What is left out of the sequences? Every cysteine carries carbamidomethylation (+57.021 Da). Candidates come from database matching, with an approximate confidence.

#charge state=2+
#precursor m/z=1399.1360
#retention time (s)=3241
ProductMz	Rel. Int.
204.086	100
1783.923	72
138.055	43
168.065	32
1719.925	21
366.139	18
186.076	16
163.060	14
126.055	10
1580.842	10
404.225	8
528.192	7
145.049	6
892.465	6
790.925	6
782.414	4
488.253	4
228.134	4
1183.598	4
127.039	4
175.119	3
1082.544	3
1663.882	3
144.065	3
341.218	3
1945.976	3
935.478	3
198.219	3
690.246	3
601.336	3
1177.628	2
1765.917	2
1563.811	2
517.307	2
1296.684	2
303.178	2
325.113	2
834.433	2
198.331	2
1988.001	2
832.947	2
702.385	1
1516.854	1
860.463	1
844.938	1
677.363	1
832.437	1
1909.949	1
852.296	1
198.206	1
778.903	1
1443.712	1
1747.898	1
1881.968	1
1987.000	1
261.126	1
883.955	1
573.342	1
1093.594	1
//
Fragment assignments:
m/z 175.119: y(1)
m/z 303.178: y(2)
m/z 404.225: y(3)
m/z 517.307: y(4)
m/z 1093.594: y(9)
m/z 677.363: y(11)(2+)
m/z 228.134: b(2)
m/z 341.218: b(3)
m/z 488.253: b(4)
m/z 601.336: b(5)
m/z 702.385: b(6)
m/z 1177.628: b(10)
m/z 573.342: a(5)
m/z 138.055: oxonium HexNAc fragment
m/z 144.065: oxonium HexNAc fragment
m/z 168.065: oxonium HexNAc-2H2O
m/z 186.076: oxonium HexNAc-H2O
m/z 204.086: oxonium HexNAc
m/z 366.139: oxonium HexHexNAc
m/z 528.192: oxonium Hex2HexNAc
m/z 790.925: Y0(2+)
m/z 892.465: Y1(2+)
m/z 1580.842: Y0
m/z 1783.923: Y1
m/z 1987.000: Y2
m/z 261.126: internal LM[Oxidation]
m/z 1988.001: Y2 iso1
Proposed peptides:
1. LNLM[Oxidation]LTFTN[Glycan:HexNAc2Hex5]ITQR | probable, 90%
Calculated mass: 2796.2621 Da
Error: -1.7 ppm
Cleavages seen: 9 of 12
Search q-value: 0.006
Observed mass: 2796.257 Da
Residues whose order the peaks leave open: L1-N2, F7-N9

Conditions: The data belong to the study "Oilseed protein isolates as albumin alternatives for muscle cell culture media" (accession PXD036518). Recorded for this sample: organism: Glycine max; material: soybean protein isolate; extract: alkaline extraction, acid precipitation, soluble at pH 7.2, ultrafiltration 3 kDa. Digest: trypsin. These are HCD spectra acquired on Orbitrap Exploris 480.